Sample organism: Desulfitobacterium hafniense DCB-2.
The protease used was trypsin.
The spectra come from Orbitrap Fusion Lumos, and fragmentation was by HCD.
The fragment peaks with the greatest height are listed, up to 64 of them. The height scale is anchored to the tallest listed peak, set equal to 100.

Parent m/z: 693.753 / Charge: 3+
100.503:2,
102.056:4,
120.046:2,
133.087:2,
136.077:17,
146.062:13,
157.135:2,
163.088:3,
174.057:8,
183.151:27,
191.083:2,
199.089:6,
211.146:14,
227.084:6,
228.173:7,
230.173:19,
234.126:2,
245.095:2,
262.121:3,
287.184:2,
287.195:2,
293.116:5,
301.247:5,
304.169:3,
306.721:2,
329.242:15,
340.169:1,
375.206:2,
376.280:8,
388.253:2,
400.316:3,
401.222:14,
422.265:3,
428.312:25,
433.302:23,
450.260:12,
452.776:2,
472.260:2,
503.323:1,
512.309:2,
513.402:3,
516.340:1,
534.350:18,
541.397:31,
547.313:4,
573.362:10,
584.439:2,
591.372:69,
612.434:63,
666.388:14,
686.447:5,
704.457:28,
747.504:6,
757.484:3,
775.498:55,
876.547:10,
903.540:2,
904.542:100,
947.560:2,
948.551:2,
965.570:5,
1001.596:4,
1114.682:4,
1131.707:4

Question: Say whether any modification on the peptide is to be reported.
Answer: Yes, record a TMT 6/10/11-plex tag on the N-terminus, oxidation to kynurenine on W9 and a TMT 6/10/11-plex tag on K15.

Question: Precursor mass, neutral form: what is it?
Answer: Neutral mass = 3 × (m/z − 1.00728) = 2078.237 Da.

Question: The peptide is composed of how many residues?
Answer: 15 amino acid residues.

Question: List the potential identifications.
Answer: [+229.1629]-VVIAYEPIW[+3.9949]AIGTGK[+229.1629] (85%)

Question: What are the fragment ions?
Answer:
376.280: y1
433.302: y2
534.350: y3
591.372: y4
704.457: y5
388.253: y6++
965.570: y7
329.242: b1
428.312: b2
541.397: b3
612.434: b4
775.498: b5
904.542: b6
1001.596: b7
1114.682: b8
516.340: y3-H2O
573.362: y4-H2O
287.184: y4-H2O++
686.447: y5-H2O
947.560: y7-H2O
948.551: y7-NH3
757.484: b5-H2O
301.247: a1
400.316: a2
513.402: a3
584.439: a4
747.504: a5
876.547: a6
183.151: PI-CO internal
211.146: PI internal
234.126: W[+3.9949]A-CO internal
262.121: W[+3.9949]A internal
293.116: YE internal
304.169: IW[+3.9949] internal
375.206: IW[+3.9949]A internal
401.222: PIW[+3.9949] internal
472.260: PIW[+3.9949]A internal
102.056: imm(E)
136.077: imm(Y)
230.173: cleaved tag

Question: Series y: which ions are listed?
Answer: y1, y2, y3, y4, y5, y6 and y7.

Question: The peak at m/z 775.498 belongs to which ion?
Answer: That's b5 at m/z 775.498, in other words the first 5 residues (VVIAY), charge 1+.

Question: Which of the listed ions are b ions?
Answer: b1, b2, b3, b4, b5, b6, b7 and b8.